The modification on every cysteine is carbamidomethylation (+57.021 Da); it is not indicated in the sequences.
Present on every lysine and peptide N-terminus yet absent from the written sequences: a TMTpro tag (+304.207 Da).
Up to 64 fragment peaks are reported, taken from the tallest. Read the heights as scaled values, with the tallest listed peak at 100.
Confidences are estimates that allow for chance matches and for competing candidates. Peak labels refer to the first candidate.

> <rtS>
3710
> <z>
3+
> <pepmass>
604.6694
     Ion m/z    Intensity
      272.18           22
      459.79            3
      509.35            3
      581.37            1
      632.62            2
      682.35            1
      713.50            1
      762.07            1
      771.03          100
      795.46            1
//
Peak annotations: 272.18 -> y2, 459.79 -> b7²⁺, 509.35 -> b8²⁺, 682.35 -> y6, 771.03 -> b13²⁺, 795.46 -> y7
Proposed sequence: DAGVTVAVLTGHDPR 90%
Modified residues: only the fixed ones | Theoretical neutral mass: 1810.9862 Da | Error: +0.1 ppm | Bond coverage: 4 of 14

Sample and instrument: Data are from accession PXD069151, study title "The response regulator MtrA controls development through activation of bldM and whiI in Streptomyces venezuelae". Sample origin: Streptomyces venezuelae. The sample: strain: NRRL B-65442; material: mycelium from agar colonies; time: 5 days; mixed channels: wild type and mtrA deletion, each on MYM agar and R2YE agar; genome: NZ_CP018074.1. The proteins had been digested by trypsin. How were the spectra acquired? On Orbitrap Eclipse, using CID. Fragment tolerance: 0.5 m/z.